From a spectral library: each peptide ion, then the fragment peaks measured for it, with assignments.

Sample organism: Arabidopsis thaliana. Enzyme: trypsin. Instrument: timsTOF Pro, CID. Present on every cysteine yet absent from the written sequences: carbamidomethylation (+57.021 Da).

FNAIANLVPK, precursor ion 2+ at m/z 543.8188
{641.398, 100} [y6]
{641.429, 87}
{754.491, 82} [y7]
{333.167, 76}
{826.538, 66}
{825.512, 65} [y8]
{511.331, 61}
{398.244, 56} [int(ANLV)]
{401.227, 55}
{262.123, 54} [b2]
{370.211, 54} [int(NAIA)]
{714.898, 47}
{808.478, 42} [y8-NH3]
{583.382, 40}
{211.796, 38}
{343.238, 38} [y3]
{466.185, 37}
{607.324, 37}
{744.418, 34} [b7]
{509.295, 33}
{555.361, 32}
{565.320, 32}
{427.238, 31}
{325.190, 30}
{327.178, 30}
{477.290, 29}
{436.231, 28}
{453.774, 28}
{407.795, 27}
{402.225, 27}
{463.273, 27}
{458.171, 26}
{641.460, 26}
{596.281, 26}
{404.200, 26}
{597.356, 25}
{939.570, 25} [y9]
{299.171, 25}
{367.235, 25}
{911.458, 25}
{370.264, 24}
{350.200, 24}
{466.308, 24}
{636.381, 24}
{727.378, 24} [b7-NH3]
{456.285, 23}
{422.287, 22}
{451.232, 22}
{467.276, 22}
{653.932, 22}
{394.162, 21}
{537.382, 21}
{713.365, 21}
{333.178, 21}
{245.098, 21} [b2-NH3]
{371.222, 21}
{429.237, 21}
{499.254, 21}
{696.411, 21}
{567.302, 20}
{682.360, 20}
{616.332, 19}
{768.438, 19}
{694.362, 18}
Reliability: very high